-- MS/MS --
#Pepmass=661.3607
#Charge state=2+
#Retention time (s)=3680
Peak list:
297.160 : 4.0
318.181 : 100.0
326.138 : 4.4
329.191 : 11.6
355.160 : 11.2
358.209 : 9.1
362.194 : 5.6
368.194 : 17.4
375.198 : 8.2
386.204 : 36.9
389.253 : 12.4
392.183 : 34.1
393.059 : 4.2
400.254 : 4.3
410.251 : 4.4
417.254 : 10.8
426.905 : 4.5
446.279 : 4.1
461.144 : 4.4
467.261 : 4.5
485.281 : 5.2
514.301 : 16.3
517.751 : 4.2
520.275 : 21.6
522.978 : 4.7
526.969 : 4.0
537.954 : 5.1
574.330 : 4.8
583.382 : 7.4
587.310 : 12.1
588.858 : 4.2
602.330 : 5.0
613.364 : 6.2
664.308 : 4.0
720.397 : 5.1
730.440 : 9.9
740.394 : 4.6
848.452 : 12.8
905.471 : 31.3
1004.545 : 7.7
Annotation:
- y3, 392.183
- y4, 520.275
- y6, 720.397
- y8, 848.452
- y9, 905.471
- y10, 1004.545
- b3, 318.181
- b4, 417.254
- b7, 602.330
- b11++, 514.301
- a4, 389.253
- int ASLK, 400.254
Candidate: GFLVGGASLKPEF [confident]
Modified residues: none
Elemental formula: C63H96N14O17
Calculated mass: 1320.7078 Da
Error: -0.7 ppm
Intensity explained: 55%
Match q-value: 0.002
Protein match: Triosephosphate isomerase (Cadr_000029358, A0A5N4C6L9)
Location: 266-278
Neutral mass: 1320.707 Da

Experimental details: The sample derives from Camelus dromedarius. Keep in mind that nobody digested this sample with a protease before measuring it. The instrument used was impact HD.